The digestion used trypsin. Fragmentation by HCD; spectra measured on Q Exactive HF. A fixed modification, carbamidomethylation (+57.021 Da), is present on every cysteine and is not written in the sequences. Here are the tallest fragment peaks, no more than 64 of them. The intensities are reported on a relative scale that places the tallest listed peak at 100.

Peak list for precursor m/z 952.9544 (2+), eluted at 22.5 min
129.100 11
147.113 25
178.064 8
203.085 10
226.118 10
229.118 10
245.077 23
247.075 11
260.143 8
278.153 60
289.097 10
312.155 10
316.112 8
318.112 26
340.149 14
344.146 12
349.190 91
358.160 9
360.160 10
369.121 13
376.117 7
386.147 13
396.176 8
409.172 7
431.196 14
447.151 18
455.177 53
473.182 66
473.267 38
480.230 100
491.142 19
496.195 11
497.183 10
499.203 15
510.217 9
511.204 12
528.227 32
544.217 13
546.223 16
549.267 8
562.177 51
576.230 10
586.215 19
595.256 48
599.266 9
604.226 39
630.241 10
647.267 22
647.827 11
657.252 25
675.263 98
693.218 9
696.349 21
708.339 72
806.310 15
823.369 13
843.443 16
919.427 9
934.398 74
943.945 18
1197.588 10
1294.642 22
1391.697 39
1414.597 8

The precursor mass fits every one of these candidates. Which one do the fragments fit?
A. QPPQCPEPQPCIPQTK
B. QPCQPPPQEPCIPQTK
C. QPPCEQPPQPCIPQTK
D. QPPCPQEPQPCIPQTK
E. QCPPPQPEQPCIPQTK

B: QPCQPPPQEPCIPQTK.

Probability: 0.99
Peak assignments:
| m/z | ion |
|---|---|
| 147.113 | y1 |
| 226.118 | b2 |
| 369.121 | b3-NH3 |
| 386.147 | b3 |
| 473.267 | y4 |
| 496.195 | b4-H2O |
| 497.183 | b4-NH3 |
| 647.827 | y11++ |
| 696.349 | y12++ |
| 843.443 | y7 |
| 943.945 | p-H2O++ |
| 1197.588 | y10 |
| 1294.642 | y11 |
| 1391.697 | y12 |